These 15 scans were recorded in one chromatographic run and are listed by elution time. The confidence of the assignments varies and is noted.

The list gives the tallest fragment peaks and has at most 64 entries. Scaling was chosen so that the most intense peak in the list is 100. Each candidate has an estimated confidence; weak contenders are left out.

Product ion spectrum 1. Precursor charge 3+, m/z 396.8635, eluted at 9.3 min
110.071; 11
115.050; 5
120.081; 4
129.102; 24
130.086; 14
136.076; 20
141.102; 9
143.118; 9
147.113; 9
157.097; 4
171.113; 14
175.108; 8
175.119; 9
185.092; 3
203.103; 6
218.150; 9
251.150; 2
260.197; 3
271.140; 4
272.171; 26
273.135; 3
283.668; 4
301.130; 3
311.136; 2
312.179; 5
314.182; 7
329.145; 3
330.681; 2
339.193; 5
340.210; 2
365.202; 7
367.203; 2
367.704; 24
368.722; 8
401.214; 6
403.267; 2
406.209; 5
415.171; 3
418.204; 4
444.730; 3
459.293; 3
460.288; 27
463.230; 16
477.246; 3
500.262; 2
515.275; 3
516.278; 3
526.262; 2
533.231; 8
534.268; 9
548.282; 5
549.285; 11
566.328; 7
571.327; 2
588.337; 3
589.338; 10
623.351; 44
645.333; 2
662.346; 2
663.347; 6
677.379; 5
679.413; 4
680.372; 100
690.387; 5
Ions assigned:
y1: 175.119
y3: 418.204
y4: 533.231
y8 2+: 444.730
y9 2+: 526.262
b2: 301.130
b4: 415.171
a2: 273.135
immonium H: 110.071
immonium Y: 136.076
Possible sequences: {"HYGGLKDQDR": "good"}
Theoretical neutral mass: 1187.5683 Da
Intensity explained: 11%
Bond coverage: 6 of 9

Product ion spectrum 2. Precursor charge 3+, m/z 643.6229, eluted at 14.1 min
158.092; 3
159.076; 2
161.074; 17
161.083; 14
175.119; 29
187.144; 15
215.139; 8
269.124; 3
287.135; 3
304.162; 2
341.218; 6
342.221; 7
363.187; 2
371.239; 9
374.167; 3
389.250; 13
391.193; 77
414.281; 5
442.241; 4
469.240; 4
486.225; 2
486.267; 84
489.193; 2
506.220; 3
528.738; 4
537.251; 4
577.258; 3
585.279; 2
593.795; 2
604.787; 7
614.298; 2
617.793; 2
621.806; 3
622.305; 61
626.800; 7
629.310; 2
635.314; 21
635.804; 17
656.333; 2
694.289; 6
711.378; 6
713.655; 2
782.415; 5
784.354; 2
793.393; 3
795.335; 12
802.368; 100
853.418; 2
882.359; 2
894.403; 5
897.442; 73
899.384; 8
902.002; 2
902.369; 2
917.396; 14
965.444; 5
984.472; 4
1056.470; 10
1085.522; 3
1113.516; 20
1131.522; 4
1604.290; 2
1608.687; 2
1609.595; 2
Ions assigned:
y3: 363.187
y6: 694.289
y7: 795.335
y8: 894.403
y9: 965.444
b2: 159.076
b3: 287.135
b4: 374.167
b3-H2O: 269.124
Possible sequences: {"TGQSSC(cam)TK(gg)AVTSEDSEK": "good"}
Theoretical neutral mass: 1927.8429 Da
Intensity explained: 6%
Bond coverage: 8 of 16
Likely co-fragmented peptide: TLRDPQADSER (2+), giving y1 175.119, b2 215.139, y2 304.162, b3 371.239, y3 391.193, b4 486.267, y4 506.220, y5 577.258, b6 711.378, b7 782.415, y7 802.368, b8 897.442, y8 917.396, b9 984.472, b10 1113.516

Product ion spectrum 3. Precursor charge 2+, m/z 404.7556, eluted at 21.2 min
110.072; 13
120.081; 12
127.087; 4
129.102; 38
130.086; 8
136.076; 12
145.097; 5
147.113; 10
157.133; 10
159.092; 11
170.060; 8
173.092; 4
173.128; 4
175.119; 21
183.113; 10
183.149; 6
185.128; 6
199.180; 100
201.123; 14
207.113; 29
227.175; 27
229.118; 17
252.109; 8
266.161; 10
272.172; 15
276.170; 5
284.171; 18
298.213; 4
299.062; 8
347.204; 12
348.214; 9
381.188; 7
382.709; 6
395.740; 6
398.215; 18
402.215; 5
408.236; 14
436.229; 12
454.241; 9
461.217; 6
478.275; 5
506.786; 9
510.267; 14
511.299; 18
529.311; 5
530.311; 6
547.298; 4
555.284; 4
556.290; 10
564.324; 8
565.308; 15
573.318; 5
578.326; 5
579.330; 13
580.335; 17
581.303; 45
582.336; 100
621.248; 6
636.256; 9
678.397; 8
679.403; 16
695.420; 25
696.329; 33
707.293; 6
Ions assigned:
y1: 147.113
y2: 284.171
y3: 398.215
y4: 511.299
y5: 582.336
y6: 695.420
y6 2+: 348.214
b2: 227.175
b3: 298.213
y1-H2O: 129.102
y1-NH3: 130.086
y2-H2O: 266.161
y3-NH3: 381.188
y5-NH3: 565.308
y6-NH3: 678.397
a2: 199.180
internal LA-CO: 157.133
internal LA: 185.128
internal NH: 252.109
internal AINH: 436.229
immonium H: 110.072
Possible sequences: {"LLAINHK": "firm"}
Theoretical neutral mass: 807.4967 Da
Intensity explained: 50%
Bond coverage: 6 of 6

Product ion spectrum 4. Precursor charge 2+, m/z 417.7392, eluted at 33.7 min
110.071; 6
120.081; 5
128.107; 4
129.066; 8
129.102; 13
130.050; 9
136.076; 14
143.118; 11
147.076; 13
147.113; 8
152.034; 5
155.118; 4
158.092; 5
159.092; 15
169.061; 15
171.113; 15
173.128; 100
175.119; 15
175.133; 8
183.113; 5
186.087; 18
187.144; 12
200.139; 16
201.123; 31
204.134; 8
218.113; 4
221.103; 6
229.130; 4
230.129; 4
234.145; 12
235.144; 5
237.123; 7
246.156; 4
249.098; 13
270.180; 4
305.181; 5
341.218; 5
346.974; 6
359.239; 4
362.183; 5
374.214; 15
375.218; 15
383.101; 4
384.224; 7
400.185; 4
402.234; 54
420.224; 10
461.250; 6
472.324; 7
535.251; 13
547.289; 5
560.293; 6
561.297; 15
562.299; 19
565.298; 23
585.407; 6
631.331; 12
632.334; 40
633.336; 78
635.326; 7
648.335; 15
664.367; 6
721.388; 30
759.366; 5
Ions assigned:
y1: 147.113
y2: 204.134
y3: 305.181
y4: 402.234
y5: 565.298
y6: 664.367
y7: 721.388
b2: 171.113
b3: 270.180
y1-H2O: 129.102
y4-H2O: 384.224
y5-H2O: 547.289
a2: 143.118
immonium Y: 136.076
Possible sequences: {"LGVYPTGK": "firm"}
Theoretical neutral mass: 833.4647 Da
Intensity explained: 24%
Bond coverage: 7 of 7

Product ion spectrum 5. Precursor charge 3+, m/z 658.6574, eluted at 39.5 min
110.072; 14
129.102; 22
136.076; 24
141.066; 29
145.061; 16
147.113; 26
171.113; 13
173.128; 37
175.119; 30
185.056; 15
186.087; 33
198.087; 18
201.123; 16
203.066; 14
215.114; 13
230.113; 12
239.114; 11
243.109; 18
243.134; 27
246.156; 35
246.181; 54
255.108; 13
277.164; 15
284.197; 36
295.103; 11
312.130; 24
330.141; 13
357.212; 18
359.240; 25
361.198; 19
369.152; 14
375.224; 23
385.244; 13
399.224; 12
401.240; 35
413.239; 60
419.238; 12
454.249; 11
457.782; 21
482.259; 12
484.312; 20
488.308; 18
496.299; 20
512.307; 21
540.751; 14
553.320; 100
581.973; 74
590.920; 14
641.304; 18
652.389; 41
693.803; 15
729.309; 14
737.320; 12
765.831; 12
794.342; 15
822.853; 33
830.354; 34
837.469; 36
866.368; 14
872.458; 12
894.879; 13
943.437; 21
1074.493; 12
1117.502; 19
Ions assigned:
y1: 147.113
y6: 729.309
y7: 830.354
y8: 943.437
y9 2+: 540.751
y14 2+: 872.458
y14 3+: 581.973
y1-H2O: 129.102
a2: 203.066
immonium H: 110.072
immonium Y: 136.076
Possible sequences: {"DDPK(gg)KPVHLTAC(cam)MGYK": "fair", "DDPKK(gg)PVHLTAC(cam)MGYK": "speculative"}
Too few site-determining ions to place the modification firmly.

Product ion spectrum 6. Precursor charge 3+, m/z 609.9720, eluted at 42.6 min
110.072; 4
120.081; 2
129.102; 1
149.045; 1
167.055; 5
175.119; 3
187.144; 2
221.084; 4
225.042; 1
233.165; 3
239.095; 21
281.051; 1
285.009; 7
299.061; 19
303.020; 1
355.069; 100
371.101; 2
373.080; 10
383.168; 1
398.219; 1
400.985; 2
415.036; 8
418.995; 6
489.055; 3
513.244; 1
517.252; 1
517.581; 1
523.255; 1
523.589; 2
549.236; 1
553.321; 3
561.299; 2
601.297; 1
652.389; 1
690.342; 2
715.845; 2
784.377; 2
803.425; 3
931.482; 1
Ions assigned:
y1: 175.119
y5: 561.299
y6: 690.342
y7: 803.425
y8: 931.482
y13 2+: 715.845
y14 2+: 784.377
y14 3+: 523.255
b3: 398.219
b9 2+: 513.244
a2: 233.165
immonium H: 110.072
immonium F: 120.081
y14 3+ isotope: 523.589
Possible sequences: {"FIHTSSSHQLEGTLDR": "good"}
Theoretical neutral mass: 1826.8911 Da
Intensity explained: 12%
Bond coverage: 7 of 15

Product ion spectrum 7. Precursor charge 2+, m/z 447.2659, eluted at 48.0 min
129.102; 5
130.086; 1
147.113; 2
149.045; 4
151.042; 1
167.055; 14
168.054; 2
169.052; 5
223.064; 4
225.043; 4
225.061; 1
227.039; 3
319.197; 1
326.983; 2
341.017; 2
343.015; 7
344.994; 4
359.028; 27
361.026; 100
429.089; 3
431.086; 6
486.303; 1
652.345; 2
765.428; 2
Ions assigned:
y1: 147.113
y3: 319.197
y5: 652.345
y6: 765.428
y1-H2O: 129.102
y1-NH3: 130.086
Possible sequences: {"KLFWTAK": "good"}
Theoretical neutral mass: 892.5171 Da
Intensity explained: 7%
Bond coverage: 4 of 6

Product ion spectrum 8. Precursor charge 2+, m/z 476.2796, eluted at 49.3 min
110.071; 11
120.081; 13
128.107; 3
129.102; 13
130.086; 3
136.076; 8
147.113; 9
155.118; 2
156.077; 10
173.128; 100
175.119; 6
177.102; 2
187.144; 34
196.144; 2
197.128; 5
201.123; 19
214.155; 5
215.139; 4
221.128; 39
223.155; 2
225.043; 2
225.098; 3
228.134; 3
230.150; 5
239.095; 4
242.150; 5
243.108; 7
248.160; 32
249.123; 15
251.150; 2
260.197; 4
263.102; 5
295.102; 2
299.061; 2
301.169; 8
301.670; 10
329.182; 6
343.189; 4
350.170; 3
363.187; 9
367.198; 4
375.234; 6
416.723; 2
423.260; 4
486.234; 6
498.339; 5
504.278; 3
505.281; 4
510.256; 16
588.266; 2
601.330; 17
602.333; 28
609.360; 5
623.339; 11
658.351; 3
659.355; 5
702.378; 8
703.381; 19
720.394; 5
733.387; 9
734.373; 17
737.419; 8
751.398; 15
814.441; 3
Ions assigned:
y1: 147.113
y2: 260.197
y3: 423.260
y5: 609.360
y6: 737.419
b2: 215.139
y1-H2O: 129.102
y1-NH3: 130.086
y6-NH3: 720.394
b2-H2O: 197.128
a2: 187.144
immonium Y: 136.076
Possible sequences: {"TLQSVYLK": "good"}
Theoretical neutral mass: 950.5437 Da
Intensity explained: 16%
Bond coverage: 5 of 7
Likely co-fragmented peptide: TVQIFDTK (2+), giving b2 201.123, y2 248.160, b3 329.182, y3 363.187, y4 510.256, y5 623.339, y6 751.398

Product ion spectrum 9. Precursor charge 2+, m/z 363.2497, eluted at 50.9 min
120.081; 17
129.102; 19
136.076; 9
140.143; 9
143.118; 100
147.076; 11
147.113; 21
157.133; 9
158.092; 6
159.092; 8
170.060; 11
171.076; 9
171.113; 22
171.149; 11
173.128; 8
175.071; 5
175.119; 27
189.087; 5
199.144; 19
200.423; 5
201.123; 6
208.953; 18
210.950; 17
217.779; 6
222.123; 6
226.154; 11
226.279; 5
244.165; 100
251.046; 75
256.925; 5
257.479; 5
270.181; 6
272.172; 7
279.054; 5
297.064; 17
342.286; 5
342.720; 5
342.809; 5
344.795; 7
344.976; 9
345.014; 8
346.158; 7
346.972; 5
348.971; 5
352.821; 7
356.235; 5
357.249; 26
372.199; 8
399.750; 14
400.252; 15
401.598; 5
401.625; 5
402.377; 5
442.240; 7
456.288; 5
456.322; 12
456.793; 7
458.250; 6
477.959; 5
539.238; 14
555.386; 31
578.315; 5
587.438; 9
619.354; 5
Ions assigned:
y1: 147.113
y2: 244.165
y3: 357.249
y4: 456.322
y5: 555.386
b2: 171.113
b3: 270.181
y1-H2O: 129.102
y2-H2O: 226.154
a2: 143.118
Possible sequences: {"GLVVLPK": "tentative", "GIVVLPK": "tentative"}
Leucine and isoleucine cannot be told apart here.

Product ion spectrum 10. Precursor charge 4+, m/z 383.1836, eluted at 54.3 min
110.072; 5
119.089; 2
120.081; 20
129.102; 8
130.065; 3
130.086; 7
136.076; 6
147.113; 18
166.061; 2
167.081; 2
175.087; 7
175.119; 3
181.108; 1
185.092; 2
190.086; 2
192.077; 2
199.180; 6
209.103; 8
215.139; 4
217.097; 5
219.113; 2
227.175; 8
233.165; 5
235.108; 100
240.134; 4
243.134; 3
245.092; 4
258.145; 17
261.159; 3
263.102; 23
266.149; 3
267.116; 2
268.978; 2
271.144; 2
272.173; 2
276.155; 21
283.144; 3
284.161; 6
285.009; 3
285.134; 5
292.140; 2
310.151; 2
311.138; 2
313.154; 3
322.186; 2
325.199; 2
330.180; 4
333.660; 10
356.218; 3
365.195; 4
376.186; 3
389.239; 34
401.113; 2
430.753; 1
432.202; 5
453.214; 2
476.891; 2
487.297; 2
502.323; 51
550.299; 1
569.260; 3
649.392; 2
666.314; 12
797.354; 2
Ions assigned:
y1: 175.119
y2: 272.173
y3: 432.202
y4: 569.260
y4 2+: 285.134
y5: 666.314
y5 2+: 333.660
y6: 797.354
y10 3+: 453.214
y11 3+: 476.891
b3: 310.151
b3-H2O: 292.140
immonium H: 110.072
immonium F: 120.081
immonium Y: 136.076
Possible sequences: {"TAHLFYMPHC(cam)PR": "firm"}
Theoretical neutral mass: 1528.7068 Da
Intensity explained: 17%
Bond coverage: 9 of 11

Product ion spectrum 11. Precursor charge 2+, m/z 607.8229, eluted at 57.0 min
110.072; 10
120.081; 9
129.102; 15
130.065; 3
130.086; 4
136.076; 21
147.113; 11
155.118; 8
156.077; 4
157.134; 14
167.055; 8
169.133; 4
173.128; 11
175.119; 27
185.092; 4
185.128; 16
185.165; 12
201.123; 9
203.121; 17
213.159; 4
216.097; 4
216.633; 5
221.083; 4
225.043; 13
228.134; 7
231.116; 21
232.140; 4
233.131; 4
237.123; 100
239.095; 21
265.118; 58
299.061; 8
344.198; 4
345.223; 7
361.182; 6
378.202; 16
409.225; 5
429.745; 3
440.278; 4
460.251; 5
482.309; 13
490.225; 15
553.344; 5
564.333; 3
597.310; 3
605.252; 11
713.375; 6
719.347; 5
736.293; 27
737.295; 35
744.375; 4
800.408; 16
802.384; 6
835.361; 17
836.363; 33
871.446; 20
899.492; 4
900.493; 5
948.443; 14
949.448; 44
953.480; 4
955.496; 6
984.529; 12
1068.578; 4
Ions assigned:
y1: 175.119
y4: 482.309
y5: 553.344
y6: 713.375
y7: 800.408
y8: 871.446
y9: 984.529
b2: 231.116
b3: 344.198
a2: 203.121
Possible sequences: {"VMIASC(cam)APPIR": "firm"}
Theoretical neutral mass: 1213.6311 Da
Intensity explained: 17%
Bond coverage: 7 of 10

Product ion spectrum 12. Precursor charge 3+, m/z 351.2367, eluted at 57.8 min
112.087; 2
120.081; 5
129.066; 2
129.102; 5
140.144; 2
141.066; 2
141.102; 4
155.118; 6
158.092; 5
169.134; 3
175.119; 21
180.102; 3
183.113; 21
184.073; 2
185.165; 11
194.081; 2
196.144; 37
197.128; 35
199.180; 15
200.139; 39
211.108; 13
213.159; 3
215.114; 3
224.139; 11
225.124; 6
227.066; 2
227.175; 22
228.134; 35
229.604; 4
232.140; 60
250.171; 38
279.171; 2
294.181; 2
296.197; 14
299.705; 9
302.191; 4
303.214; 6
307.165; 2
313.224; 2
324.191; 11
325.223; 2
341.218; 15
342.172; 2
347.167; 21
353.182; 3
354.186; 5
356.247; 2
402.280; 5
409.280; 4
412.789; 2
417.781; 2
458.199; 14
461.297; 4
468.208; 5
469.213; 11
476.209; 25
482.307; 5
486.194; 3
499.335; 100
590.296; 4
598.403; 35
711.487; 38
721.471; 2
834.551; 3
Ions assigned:
y1: 175.119
y2: 303.214
y3: 402.280
y4: 499.335
y4 2+: 250.171
y5: 598.403
y5 2+: 299.705
y6: 711.487
y6 2+: 356.247
y7 2+: 412.789
b2: 228.134
b3: 341.218
y1-NH3: 158.092
y4-NH3: 482.307
y8-NH3 2+: 461.297
b2-NH3: 211.108
b3-NH3: 324.191
a2: 200.139
a3: 313.224
internal VP-CO: 169.134
internal LV-CO: 185.165
internal VP: 197.128
internal IL-CO: 199.180
internal LV: 213.159
internal IL: 227.175
internal VPV: 296.197
internal PVK: 325.223
internal LVPV: 409.280
immonium R-NH3: 112.087
Possible sequences: {"LNILVPVKR": "firm"}
Theoretical neutral mass: 1050.6913 Da
Intensity explained: 64%
Bond coverage: 7 of 8

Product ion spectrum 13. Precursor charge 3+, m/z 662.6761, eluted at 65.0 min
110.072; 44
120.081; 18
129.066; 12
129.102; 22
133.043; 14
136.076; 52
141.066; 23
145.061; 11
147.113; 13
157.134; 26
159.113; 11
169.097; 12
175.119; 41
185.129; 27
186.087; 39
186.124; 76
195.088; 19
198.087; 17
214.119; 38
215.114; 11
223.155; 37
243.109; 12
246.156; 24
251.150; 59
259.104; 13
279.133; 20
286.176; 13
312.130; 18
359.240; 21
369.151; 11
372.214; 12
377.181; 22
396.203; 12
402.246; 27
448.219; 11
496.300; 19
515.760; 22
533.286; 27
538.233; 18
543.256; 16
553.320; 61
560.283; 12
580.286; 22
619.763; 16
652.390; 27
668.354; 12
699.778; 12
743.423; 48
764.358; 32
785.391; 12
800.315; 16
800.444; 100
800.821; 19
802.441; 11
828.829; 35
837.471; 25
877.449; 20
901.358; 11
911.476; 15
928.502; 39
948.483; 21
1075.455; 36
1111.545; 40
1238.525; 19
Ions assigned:
y1: 175.119
y4: 402.246
y5: 533.286
y7: 743.423
y7 2+: 372.214
y8: 800.444
y9: 928.502
b2: 251.150
b4: 543.256
b5: 785.391
y9-NH3: 911.476
b3-H2O: 396.203
a2: 223.155
immonium H: 110.072
immonium C(cam): 133.043
immonium Y: 136.076
Possible sequences: {"HLYEK(gg)C(cam)LQGPLMAGVR": "firm"}
Theoretical neutral mass: 1984.9975 Da
Intensity explained: 35%
Bond coverage: 9 of 15
Likely co-fragmented peptide: NVYAIGDNSMIK (2+), giving y1 147.113, b2 214.119, b3 377.181, b4 448.219, y7 764.358, y8 877.449, y9 948.483, y10 1111.545

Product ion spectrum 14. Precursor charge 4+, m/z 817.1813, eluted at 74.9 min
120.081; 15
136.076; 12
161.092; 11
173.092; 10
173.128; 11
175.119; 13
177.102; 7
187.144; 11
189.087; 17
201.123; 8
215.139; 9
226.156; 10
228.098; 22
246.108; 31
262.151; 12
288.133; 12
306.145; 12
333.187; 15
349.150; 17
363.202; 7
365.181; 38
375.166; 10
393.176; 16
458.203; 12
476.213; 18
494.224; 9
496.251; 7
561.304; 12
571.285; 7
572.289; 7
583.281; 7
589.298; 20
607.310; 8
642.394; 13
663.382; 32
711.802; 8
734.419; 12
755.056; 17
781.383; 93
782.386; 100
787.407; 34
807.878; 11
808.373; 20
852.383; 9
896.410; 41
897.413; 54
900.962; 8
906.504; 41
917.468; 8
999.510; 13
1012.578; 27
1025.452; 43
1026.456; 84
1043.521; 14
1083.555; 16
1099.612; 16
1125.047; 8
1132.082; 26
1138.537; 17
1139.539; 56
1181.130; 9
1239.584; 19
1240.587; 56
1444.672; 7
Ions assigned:
y1: 175.119
y7: 917.468
y18 2+: 999.510
y20 2+: 1083.555
y21 2+: 1132.082
y21 3+: 755.056
y22 3+: 787.407
b2: 173.092
b10: 906.504
Possible sequences: {"TAAPKPATPAPPPAPTPSLLDATNADIEEQKR": "tentative"}

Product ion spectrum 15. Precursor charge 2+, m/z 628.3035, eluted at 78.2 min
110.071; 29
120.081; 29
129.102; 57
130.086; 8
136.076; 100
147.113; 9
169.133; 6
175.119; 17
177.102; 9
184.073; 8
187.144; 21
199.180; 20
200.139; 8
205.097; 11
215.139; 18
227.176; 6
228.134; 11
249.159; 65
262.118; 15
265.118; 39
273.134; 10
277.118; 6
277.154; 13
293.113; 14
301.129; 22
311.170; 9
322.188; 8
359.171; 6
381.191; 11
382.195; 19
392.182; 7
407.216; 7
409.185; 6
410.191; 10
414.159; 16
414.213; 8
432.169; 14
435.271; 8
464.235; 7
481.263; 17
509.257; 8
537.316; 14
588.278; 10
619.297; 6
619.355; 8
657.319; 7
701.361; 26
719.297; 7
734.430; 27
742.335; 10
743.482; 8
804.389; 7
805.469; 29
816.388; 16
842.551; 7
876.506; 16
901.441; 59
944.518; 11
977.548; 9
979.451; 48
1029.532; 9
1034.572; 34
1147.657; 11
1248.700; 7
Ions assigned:
y1: 175.119
y4: 588.278
y5: 701.361
y6: 816.388
y7: 979.451
b2: 277.154
a2: 249.159
p-H2O 2+: 619.297
internal IYD: 392.182
immonium Y: 136.076
Possible sequences: {"YIYDLYYSR": "firm"}
Theoretical neutral mass: 1254.5921 Da
Intensity explained: 28%
Bond coverage: 5 of 8

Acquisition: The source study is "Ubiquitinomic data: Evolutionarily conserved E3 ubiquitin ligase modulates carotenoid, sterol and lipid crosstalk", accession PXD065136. The origin of the sample is Phaffia rhodozyma. Recorded for this sample: strain: CBS 6938; genotype: wild type; material: cells; time: 12 h culture; extract: K-ε-GG ubiquitin remnant peptide enrichment. Digest: trypsin. The fragmentation method was HCD, and the measurements were made on Q Exactive HF-X.